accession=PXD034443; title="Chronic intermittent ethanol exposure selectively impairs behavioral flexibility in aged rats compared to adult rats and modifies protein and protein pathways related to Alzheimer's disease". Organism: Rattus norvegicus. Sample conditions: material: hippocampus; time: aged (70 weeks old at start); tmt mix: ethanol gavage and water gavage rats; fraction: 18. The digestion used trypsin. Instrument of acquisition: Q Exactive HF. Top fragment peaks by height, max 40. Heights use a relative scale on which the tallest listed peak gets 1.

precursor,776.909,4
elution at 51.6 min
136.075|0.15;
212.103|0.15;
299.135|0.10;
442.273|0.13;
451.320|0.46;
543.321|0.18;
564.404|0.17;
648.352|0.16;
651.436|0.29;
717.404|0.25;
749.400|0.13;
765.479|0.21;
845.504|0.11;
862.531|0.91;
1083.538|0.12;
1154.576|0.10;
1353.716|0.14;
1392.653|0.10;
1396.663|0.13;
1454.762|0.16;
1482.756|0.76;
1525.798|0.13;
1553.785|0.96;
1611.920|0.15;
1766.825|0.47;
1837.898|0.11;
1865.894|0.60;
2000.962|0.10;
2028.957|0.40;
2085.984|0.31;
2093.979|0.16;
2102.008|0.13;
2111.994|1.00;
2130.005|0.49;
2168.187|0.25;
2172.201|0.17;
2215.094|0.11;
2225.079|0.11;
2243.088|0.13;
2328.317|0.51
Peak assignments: [(451.32, "y1 +K[+304.2071]"), (564.40, "y2 +L"), (651.44, "y3 +S"), (765.48, "y4 +N"), (862.53, "y5 +P"), (442.27, "b1 +[+304.2071]-H"), (543.32, "b2 +T"), (1083.54, "b7"), (1154.58, "b8 +A"), (1766.83, "b13"), (1865.89, "b14 +V"), (2028.96, "b15 +Y"), (2130.01, "b16 +T"), (2243.09, "b17 +I"), (845.50, "y5-NH3"), (2111.99, "b16-H2O"), (2225.08, "b17-H2O"), (1837.90, "a14"), (2000.96, "a15"), (2102.01, "a16"), (2215.09, "a17"), (212.10, "internal PN"), (299.14, "internal PNS"), (136.08, "immonium Y")]
Plausible peptides:
1. [+304.2071]-HTPEGQEAPDRDEVYTIPNSLK[+304.2071] (0.99)
Chemical formula: C123[13C]14H216N32[15N]4O45
Matched intensity: 60%
Cleavages seen: 13 of 21
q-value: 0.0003
Protein's organism: Rattus norvegicus
Measured neutral mass: 3103.607 Da
Residues whose order the peaks leave open: P3-E7, P9-E13